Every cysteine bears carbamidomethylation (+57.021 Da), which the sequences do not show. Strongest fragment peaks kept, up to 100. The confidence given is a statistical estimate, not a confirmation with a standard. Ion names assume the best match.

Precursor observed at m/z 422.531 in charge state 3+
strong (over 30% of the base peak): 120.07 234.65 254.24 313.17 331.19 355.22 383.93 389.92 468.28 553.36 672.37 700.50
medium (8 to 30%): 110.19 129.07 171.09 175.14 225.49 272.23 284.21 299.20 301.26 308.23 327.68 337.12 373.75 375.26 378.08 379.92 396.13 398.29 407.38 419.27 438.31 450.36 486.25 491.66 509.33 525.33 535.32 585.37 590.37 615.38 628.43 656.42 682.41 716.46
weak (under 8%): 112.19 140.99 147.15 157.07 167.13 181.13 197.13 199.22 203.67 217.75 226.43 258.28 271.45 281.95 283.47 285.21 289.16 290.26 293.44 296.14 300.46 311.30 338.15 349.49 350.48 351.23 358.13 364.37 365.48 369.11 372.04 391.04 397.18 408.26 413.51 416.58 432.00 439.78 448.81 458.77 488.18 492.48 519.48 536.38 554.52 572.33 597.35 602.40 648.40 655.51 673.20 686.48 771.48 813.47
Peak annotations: 175.14: y1 | 254.24: b2 | 355.22: b3 | 553.36: b5 | 700.50: b6 | 419.27: b7++ | 331.19: y3-H3PO4 | 468.28: y4-H3PO4 | 234.65: y4-H3PO4++ | 615.38: y5-H3PO4 | 308.23: y5-H3PO4++ | 813.47: y7-H3PO4 | 535.32: b5-H2O | 682.41: b6-H2O | 129.07: a1 | 389.92: parent-H3PO4+++ | 110.19: immonium H | 120.07: immonium F | 536.38: b5-H2O isotope | 554.52: b5 isotope
Interpretation: RPTPTFHSS[Phospho]R
Reliability: medium
Also possible: RPTPTFHS[Phospho]SR (very low)
Source protein: Microtubule-actin cross-linking factor 1, isoforms 6/7 (MACF1, O94854) | Location: 3398-3407 | Precursor neutral mass: 1264.571 Da

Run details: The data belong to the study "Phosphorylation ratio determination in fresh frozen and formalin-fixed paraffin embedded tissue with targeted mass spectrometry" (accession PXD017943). Biological source: Homo sapiens. Conditions of this sample: material: fresh frozen brain tissue; clinical group: glioblastoma multiforme. Analysis was carried out on Orbitrap Fusion Lumos. Low-resolution MS/MS; allow 0.5 m/z on fragment masses.